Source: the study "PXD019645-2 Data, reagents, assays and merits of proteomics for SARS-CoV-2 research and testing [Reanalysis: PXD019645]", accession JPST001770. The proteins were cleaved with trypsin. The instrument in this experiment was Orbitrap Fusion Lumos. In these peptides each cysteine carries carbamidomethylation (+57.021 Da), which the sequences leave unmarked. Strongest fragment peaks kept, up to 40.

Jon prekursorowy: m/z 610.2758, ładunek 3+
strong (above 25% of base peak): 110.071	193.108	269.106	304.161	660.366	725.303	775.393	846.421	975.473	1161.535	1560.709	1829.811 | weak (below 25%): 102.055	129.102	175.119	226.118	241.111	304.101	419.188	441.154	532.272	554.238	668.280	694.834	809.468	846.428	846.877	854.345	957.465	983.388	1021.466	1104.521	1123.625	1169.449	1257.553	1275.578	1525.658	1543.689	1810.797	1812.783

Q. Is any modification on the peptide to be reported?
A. No, nothing to report.

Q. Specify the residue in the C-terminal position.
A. Residue: arginine (R).

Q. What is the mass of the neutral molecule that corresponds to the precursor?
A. Multiplying (m/z − 1.00728) by 3 gives a neutral mass of 1827.806 Da.

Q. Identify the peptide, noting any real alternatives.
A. HMGDLNGEEADKLDER
Estimated probability: 99%

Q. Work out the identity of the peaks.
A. 102.055 is immonium E; 110.071 is immonium H; 175.119 is y1; 241.111 is a2; 269.106 is b2; 304.161 is y2; 419.188 is y3; 441.154 is b4; 532.272 is y4; 554.238 is b5; 660.366 is y5; 668.280 is b6; 694.834 is y12(2+); 725.303 is b7; 775.393 is y6; 846.428 is y7; 854.345 is b8; 957.465 is y8-H2O; 975.473 is y8; 983.388 is b9; 1104.521 is y9; 1161.535 is y10; 1169.449 is b11; 1275.578 is y11; 1525.658 is b14; 1543.689 is y14-NH3; 1560.709 is y14

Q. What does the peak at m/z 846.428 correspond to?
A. Peak at m/z 846.428, assigned y7: the last 7 residues (ADKLDER), charge 1+.

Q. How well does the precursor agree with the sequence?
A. We calculate m/z 610.2759, so the error is -0.1 ppm.

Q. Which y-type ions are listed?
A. y1, y2, y3, y4, y5, y6, y7, y8, y9, y10, y11, y12 and y14.